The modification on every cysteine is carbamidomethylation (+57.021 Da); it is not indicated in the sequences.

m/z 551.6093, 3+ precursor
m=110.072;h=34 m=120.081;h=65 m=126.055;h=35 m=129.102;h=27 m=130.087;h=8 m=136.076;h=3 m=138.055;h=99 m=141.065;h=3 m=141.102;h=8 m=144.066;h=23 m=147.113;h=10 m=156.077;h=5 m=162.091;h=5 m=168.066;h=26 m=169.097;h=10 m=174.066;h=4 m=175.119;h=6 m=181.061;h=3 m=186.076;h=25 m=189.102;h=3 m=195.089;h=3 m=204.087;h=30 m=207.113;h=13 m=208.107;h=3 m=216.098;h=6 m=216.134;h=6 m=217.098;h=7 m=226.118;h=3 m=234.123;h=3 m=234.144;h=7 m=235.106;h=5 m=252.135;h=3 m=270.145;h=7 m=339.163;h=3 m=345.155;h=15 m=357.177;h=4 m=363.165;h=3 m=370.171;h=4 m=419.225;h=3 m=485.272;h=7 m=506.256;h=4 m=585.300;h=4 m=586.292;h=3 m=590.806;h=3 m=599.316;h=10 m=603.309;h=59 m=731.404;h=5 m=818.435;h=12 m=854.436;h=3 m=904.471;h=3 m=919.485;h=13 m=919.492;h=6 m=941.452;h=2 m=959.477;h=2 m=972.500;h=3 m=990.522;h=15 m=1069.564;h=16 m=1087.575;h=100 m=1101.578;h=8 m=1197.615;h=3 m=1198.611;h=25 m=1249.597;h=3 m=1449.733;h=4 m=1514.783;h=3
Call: FSQPATSKPSGQSK and O-linked sugar of composition HexNAc1 (+203.079 Da), position not fixed by the fragments
P(correct): 90%
Annotated peaks:
  120.081 imm(F)
  129.102 y1-H2O+
  130.087 y1-NH3+
  138.055 ox HexNAc fragment
  141.102 int PA-CO
  144.066 ox HexNAc fragment
  147.113 y1+
  168.066 ox HexNAc-2H2O
  169.097 int PA
  186.076 ox HexNAc-H2O
  204.087 ox HexNAc
  207.113 a2+
  216.098 int SQ
  216.134 y2-H2O+
  217.098 b2-H2O+
  226.118 int QP
  234.144 y2+
  235.106 b2+
  252.135 int PAT-H2O
  270.145 int PAT
  345.155 b3-H2O+
  357.177 int PATS
  363.165 b3+
  370.171 int PSGQ
  419.225 y4+
  485.272 int PATSK
  506.256 y5+
  585.300 y6-H2O+
  599.316 y12-H2O++
  603.309 y6+
  731.404 y7+
  818.435 y8+
  919.485 y9+
  972.500 y10-H2O+
  990.522 y10+
  1069.564 y11-H2O+
  1087.575 y11+
  1197.615 y12-H2O+
  1198.611 y12-NH3+
  1449.733 Y0+

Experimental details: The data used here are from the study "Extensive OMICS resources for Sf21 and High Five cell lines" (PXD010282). The study covers Spodoptera frugiperda and Trichoplusia ni. Experimental condition: strain: Sf21; material: cells; extract: tryptic peptides, high pH reversed-phase prefractionated; method: MaxQuant Andromeda peak list, HCD FTMS. Proteins were digested with trypsin. Charge deconvolution was applied to those fragments whose charge was readable.